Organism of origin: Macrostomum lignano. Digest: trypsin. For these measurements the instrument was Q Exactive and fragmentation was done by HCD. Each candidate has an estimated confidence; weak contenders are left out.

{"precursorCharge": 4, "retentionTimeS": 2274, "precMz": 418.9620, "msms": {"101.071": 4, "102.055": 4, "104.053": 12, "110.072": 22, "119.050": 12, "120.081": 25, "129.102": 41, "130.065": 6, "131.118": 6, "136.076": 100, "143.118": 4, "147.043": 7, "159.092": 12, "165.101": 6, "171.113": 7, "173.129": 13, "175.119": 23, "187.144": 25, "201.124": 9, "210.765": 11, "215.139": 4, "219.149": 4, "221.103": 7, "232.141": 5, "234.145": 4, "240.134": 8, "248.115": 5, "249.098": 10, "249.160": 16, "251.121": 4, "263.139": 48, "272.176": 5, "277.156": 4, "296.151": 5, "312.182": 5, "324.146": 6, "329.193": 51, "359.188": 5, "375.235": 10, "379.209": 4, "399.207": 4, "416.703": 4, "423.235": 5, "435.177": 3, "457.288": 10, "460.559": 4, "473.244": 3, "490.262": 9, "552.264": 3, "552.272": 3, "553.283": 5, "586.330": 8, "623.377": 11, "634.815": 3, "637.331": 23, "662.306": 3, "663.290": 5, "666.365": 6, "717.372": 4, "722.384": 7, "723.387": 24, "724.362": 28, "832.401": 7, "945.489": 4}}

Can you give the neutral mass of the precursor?
Multiplying (m/z − 1.00728) by 4 gives a neutral mass of 1671.819 Da.

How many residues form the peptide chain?
Peptide length = 13 residues.

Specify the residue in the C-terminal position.
R, that is, arginine.

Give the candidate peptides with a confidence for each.
YLQHWLDMEKPGR (0.99)

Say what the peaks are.
136.08 = Imm-Y, 329.19 = y3, 175.12 = y1, 110.07 = Imm-H, 249.16 = a2, 159.09 = Imm-W, 104.05 = Imm-M, 457.29 = y4, 586.33 = y5, 832.40 = y7, 324.15 = HW internal, 165.10 = y3^2, 232.14 = y2, 296.15 = HW-CO internal, 359.19 = y6^2, 277.16 = b2, 945.49 = y8, 717.37 = y6, 416.70 = y7^2, 379.21 = LQH internal, 101.07 = Imm-Q, 102.06 = Imm-E, 634.82 = y10^2, 473.24 = y8^2